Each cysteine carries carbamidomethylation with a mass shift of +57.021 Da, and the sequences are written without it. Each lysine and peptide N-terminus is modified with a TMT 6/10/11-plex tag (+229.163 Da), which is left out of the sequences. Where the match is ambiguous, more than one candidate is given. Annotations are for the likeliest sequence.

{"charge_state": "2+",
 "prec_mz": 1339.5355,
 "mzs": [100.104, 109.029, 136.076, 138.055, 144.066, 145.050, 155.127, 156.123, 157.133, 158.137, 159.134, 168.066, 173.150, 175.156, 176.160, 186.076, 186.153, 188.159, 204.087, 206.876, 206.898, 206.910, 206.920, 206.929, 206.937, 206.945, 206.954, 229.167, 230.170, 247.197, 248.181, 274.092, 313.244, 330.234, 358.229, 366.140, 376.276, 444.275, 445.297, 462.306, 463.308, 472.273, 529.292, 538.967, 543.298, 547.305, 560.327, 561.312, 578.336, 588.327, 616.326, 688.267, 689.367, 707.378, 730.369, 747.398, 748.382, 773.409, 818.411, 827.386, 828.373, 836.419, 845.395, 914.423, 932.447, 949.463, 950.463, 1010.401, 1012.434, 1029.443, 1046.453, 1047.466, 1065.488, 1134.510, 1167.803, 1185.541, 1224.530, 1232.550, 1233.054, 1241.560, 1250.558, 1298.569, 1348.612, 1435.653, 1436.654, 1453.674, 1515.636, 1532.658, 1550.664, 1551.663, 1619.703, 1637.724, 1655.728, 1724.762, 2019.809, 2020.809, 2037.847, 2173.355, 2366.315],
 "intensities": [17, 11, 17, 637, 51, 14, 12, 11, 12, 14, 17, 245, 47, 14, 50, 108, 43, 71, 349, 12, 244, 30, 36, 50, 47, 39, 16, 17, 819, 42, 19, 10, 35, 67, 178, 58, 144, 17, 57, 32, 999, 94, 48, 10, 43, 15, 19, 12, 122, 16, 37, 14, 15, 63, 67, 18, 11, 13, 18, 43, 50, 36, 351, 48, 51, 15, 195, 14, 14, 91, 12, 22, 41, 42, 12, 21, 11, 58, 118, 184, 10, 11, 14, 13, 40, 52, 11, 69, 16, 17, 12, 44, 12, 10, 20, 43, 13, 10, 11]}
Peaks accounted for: y1+ 376.276 | y2+ 463.308 | y3+ 578.336 | y4+ 707.378 | y5+ 836.419 | y6+ 950.463 | y7+ 1065.488 | y10+ 1551.663 | b1+ 358.229 | b2+ 472.273 | b3+ 529.292 | b4+ 616.326 | b5+ 730.369 | b6+ 845.395 | y2-H2O+ 445.297 | y3-H2O+ 560.327 | y3-NH3+ 561.312 | y4-H2O+ 689.367 | y5-H2O+ 818.411 | y6-H2O+ 932.447 | y8-H3PO4+ 1134.510 | y10-H3PO4+ 1453.674 | b6-H2O+ 827.386 | b6-NH3+ 828.373 | b7-H3PO4+ 914.423 | b8-H3PO4+ 1029.443 | b9-H3PO4+ 1185.541 | b10-H3PO4+ 1348.612 | a1+ 330.234 | a2+ 444.275 | a4+ 588.327 | Y immonium 136.076 | cleaved tag 230.170
Candidates:
- QNGSNDS[Phospho]DRYS[Phospho]DNEEDSK: very high
PTMs: phosphorylation on S7 and phosphorylation on S11; Formula: C94[13C]8H160N28[15N]2O50P2; Monoisotopic mass: 2677.0584 Da; Precursor error: -0.7 ppm; Bonds covered: 14 of 17; From protein: Lamina-associated polypeptide 2, isoforms beta/gamma (TMPO, P42167); Protein positions: 174-191; Organism: Homo sapiens; Order taken from the database: S7-D8, R9-S11

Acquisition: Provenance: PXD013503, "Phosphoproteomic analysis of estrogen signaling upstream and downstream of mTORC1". The sample is from Homo sapiens. Recorded on Q Exactive.